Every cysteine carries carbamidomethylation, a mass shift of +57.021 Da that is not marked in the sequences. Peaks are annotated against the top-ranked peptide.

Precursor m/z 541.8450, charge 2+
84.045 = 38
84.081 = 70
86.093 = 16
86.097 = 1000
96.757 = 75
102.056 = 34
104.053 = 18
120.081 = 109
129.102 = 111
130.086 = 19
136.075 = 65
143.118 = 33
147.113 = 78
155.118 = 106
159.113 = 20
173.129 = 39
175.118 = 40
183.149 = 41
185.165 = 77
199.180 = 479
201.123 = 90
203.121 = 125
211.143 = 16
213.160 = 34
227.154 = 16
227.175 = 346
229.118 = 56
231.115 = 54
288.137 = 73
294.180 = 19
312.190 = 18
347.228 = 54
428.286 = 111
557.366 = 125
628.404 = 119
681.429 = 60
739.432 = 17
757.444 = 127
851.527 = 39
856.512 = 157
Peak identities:
84.045  imm. E-H2O
84.081  imm. K-NH3
86.097  imm. L/I
102.056  imm. E
129.102  y1-H2O
130.086  y1-NH3
147.113  y1
173.129  int(TV-CO)
183.149  int(PI-CO)
185.165  int(LV-CO)
199.180  a2
201.123  int(TV)
211.143  int(PI)
213.160  int(LV)
227.175  b2
229.118  int(VE)
294.180  int(PIT-H2O)
312.190  int(PIT)
347.228  y3
557.366  y5
628.404  y6
739.432  y7-H2O
757.444  y7
856.512  y8
Candidate: LLVEAPITVK, 99%
Molecular formula: C51H91N11O14
Monoisotopic mass: 1081.6747 Da
Intensity explained: 77%
Cleavages seen: 6 of 9
Protein: Leukotriene A(4) hydrolase (TRIADDRAFT_23795, B3RUY4)

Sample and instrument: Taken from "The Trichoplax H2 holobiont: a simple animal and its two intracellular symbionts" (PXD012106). The analysed material came from Trichoplax sp. H2. Experimental condition: material: whole animals. Proteolytic enzyme: trypsin. For these measurements the instrument was Q Exactive and fragmentation was done by HCD.